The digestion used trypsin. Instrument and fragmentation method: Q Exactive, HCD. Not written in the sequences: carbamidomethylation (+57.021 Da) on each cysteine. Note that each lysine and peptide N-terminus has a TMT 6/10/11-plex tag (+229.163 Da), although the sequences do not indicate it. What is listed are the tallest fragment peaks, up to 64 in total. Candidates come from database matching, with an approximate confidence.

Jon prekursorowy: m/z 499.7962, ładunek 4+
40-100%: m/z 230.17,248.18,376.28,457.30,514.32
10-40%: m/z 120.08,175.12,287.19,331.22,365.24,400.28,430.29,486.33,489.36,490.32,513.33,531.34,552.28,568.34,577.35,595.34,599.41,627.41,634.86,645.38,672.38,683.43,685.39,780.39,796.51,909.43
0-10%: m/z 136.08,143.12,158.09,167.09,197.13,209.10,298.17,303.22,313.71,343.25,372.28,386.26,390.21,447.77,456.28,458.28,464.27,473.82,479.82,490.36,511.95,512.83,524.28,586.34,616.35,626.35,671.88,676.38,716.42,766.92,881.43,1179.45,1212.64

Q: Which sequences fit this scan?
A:
* GLGGLTDELREHLK - 0.99

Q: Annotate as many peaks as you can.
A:
| m/z | ion |
|---|---|
| 230.17 | intact tag |
| 287.19 | b1+ |
| 313.71 | y3++ |
| 372.28 | a2+ |
| 376.28 | y1+ |
| 400.28 | b2+ |
| 447.77 | y5-NH3++ |
| 456.28 | y5++ |
| 457.30 | b3+ |
| 486.33 | a4+ |
| 489.36 | y2+ |
| 512.83 | y6++ |
| 514.32 | b4+ |
| 568.34 | y7-H2O++ |
| 577.35 | y7++ |
| 599.41 | a5+ |
| 626.35 | y8-NH3++ |
| 627.41 | b5+ |
| 634.86 | y8++ |
| 676.38 | y9-H2O++ |
| 685.39 | y9++ |

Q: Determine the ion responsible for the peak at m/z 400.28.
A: m/z 400.28 = b2+; the first 2 residues (GL), charge 1+.

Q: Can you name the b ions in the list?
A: b1, b2, b3, b4 and b5.

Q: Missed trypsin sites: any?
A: 1 left uncut: after R10.

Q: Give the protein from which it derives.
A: Pre-mRNA-splicing factor CWC22 homolog (CWC22, Q9HCG8), residues 635 to 648.